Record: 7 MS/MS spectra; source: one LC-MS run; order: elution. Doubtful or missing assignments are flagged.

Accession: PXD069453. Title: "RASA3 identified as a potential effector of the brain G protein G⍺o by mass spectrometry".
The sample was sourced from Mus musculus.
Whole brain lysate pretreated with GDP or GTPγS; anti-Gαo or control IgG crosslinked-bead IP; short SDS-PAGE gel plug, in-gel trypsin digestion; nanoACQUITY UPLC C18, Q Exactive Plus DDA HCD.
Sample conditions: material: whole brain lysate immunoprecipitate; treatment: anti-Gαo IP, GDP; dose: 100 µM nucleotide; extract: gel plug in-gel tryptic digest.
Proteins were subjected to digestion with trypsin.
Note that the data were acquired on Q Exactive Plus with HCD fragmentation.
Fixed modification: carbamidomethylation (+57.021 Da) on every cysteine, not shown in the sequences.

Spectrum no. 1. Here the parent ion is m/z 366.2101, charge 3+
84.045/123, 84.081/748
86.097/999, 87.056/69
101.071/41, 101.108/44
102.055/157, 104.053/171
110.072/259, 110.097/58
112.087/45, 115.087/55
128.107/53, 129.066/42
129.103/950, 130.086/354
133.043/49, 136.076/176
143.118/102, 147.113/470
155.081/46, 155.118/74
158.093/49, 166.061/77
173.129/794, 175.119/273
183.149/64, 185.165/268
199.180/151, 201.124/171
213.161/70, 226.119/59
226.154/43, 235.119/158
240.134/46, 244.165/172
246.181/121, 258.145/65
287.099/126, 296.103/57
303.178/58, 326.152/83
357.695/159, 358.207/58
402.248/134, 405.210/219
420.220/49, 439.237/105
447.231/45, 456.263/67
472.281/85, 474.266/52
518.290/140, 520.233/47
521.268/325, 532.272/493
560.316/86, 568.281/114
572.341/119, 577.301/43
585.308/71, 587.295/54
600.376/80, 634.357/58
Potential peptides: unassigned

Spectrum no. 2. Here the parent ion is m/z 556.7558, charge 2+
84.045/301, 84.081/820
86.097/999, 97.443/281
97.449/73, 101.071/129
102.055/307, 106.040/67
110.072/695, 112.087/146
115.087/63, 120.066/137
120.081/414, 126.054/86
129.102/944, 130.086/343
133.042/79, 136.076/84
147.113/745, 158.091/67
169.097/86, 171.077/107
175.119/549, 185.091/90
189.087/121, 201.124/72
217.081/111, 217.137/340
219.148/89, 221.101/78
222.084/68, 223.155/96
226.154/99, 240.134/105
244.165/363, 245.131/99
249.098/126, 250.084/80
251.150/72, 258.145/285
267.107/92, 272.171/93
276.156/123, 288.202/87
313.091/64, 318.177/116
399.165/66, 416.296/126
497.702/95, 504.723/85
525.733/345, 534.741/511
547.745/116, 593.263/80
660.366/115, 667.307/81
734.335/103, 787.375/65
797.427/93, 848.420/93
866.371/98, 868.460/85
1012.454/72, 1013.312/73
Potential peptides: no confident match

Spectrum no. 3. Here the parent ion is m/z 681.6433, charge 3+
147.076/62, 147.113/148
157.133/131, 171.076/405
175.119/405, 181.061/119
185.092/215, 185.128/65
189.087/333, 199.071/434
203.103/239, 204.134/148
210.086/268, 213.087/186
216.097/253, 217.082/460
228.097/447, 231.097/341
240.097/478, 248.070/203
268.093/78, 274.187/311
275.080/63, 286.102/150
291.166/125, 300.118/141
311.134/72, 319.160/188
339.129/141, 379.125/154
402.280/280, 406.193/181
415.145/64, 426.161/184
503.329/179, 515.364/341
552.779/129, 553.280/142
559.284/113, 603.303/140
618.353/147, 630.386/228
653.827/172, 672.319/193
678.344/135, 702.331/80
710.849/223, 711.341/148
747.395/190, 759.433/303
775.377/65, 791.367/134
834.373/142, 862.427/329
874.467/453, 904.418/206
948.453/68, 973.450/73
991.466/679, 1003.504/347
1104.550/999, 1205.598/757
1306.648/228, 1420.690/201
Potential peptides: not identified

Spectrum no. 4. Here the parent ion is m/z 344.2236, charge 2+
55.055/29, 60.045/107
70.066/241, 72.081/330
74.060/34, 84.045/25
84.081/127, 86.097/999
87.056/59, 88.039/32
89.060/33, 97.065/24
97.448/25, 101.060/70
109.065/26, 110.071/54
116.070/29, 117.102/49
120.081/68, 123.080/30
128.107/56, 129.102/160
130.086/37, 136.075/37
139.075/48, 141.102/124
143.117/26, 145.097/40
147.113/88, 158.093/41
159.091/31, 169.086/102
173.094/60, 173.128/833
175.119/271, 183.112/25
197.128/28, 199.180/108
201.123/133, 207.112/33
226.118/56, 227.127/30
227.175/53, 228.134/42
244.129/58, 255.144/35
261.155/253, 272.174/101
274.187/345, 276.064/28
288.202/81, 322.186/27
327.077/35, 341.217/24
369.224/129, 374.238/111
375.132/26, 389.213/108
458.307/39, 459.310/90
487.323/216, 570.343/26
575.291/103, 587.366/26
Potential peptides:
  TVIIGGK	uncertain
Annotated peaks: Imm-V (72.081) | a1 (74.060) | Imm-K-NH3 (84.081) | Imm-L/I (86.097) | y1-H2O (129.102) | y1-NH3 (130.086) | y1 (147.113) | a2 (173.128) | b2-H2O (183.112) | internal-II-CO (199.180) | b2 (201.123) | internal-II (227.175) | internal-IGG (228.134) | y3-NH3 (244.129) | y3 (261.155) | internal-IIGG (341.217) | y4 (374.238) | y5 (487.323)

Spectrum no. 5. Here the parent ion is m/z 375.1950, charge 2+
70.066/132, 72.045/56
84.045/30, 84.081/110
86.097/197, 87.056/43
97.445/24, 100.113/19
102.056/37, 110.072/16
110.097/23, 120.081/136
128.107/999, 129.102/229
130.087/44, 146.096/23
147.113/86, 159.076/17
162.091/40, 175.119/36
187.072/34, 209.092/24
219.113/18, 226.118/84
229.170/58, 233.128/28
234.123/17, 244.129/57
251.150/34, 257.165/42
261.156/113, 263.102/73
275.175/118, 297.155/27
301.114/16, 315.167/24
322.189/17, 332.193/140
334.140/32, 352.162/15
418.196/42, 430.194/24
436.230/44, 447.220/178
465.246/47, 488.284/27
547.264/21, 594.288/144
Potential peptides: no confident match

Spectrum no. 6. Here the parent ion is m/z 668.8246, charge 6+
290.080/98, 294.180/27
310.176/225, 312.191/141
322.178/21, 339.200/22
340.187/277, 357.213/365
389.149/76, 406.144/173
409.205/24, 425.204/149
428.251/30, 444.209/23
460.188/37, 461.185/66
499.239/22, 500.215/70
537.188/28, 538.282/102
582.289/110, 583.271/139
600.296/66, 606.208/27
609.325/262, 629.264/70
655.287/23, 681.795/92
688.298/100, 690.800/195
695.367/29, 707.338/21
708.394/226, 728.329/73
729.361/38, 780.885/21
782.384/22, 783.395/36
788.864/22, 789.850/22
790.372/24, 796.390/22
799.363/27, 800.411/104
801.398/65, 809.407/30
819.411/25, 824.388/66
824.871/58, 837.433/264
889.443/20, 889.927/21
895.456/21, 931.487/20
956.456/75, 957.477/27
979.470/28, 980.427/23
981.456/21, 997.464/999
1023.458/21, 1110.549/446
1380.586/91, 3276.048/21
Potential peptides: unidentified

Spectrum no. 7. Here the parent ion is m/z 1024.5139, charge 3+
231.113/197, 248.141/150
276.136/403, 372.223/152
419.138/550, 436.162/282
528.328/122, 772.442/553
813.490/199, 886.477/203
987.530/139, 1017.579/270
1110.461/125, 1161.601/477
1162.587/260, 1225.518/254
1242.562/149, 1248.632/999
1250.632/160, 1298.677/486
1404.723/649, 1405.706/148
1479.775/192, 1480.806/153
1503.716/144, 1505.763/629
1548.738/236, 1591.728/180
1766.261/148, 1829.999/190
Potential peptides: none found